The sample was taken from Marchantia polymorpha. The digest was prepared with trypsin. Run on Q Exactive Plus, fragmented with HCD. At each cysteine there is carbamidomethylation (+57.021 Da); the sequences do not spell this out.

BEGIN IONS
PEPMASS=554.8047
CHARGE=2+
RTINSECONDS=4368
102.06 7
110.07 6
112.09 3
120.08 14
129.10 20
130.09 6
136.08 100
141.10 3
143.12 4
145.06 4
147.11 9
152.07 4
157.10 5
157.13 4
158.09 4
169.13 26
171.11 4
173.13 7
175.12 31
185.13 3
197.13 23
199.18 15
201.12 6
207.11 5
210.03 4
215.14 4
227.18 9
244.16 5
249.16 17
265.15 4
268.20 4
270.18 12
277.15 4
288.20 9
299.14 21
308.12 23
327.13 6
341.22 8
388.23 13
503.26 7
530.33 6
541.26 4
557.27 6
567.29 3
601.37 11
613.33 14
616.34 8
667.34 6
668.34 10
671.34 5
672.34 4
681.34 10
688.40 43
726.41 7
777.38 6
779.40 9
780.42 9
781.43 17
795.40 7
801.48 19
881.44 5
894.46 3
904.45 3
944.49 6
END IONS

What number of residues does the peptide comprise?
Peptide length = 10 residues.

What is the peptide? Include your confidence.
SGYISAIELR, 99%

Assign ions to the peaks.
175.12: y1+ | 288.20: y2+ | 530.33: y4+ | 601.37: y5+ | 688.40: y6+ | 801.48: y7+ | 145.06: b2+ | 308.12: b3+ | 158.09: y1-NH3+ | 102.06: imm(E) | 112.09: imm(R-NH3) | 136.08: imm(Y)

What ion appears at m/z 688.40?
Assignment for m/z 688.40: y6+, i.e. the last 6 residues (SAIELR), charge 1+.